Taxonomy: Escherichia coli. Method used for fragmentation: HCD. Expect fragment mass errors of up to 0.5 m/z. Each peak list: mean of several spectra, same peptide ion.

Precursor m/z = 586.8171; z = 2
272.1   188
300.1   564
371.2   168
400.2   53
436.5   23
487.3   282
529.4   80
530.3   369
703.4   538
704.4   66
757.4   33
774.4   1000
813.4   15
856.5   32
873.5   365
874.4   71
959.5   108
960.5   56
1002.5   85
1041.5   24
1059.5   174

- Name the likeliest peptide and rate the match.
  #1 LGEVATDSKPR [99%]

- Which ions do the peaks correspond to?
  272.1 y2 or a3; 300.1 b3; 371.2 a4; 400.2 y3; 487.3 y4; 530.3 y10++; 703.4 y6; 704.4 y6 iso1; 757.4 y7-NH3; 774.4 y7; 856.5 y8-NH3; 873.5 y8; 874.4 y8 iso1; 1002.5 y9; 1041.5 y10-H2O; 1059.5 y10

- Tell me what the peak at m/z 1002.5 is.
  m/z: 1002.5 | Ion: y9 | Description: the last 9 residues (EVATDSKPR), charge 1+